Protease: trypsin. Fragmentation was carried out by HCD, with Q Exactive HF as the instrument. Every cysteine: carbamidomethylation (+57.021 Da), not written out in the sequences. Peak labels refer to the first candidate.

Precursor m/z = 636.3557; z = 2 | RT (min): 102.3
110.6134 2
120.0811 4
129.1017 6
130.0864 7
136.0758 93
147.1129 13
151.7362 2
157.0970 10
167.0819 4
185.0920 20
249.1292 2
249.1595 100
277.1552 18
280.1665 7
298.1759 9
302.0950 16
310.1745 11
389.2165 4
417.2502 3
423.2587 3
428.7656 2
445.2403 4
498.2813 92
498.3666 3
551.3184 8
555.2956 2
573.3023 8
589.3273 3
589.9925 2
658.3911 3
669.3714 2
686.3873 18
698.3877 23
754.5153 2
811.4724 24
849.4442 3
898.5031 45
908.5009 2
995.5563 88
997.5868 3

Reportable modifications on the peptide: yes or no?
No modification to report.

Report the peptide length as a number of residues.
It has 10 residues.

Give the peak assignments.
147.1129: y1
310.1745: y2
423.2587: y3
551.3184: y4
698.3877: y5
811.4724: y6
898.5031: y7
995.5563: y8
498.2813: y8++
277.1552: b2
849.4442: b7
129.1017: y1-H2O
130.0864: y1-NH3
249.1595: a2
157.0970: internal PS-CO
167.0819: internal PS-H2O
185.0920: internal PS
280.1665: internal PSL-H2O
298.1759: internal PSL
389.2165: internal LFQ
573.3023: internal PSLFQ
686.3873: internal PSLFQL
120.0811: Imm-F
136.0758: Imm-Y

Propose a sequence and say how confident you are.
LYPSLFQLYK, probability 0.99

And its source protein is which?
Glucose-6-phosphate 1-dehydrogenase (zwf, A0A3S6QX85, Liquorilactobacillus hordei), residues 23 to 32.

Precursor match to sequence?
With a calculated m/z of 636.3554, the error comes to +0.5 ppm.

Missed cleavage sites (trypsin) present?
None.

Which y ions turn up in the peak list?
y1, y2, y3, y4, y5, y6, y7 and y8.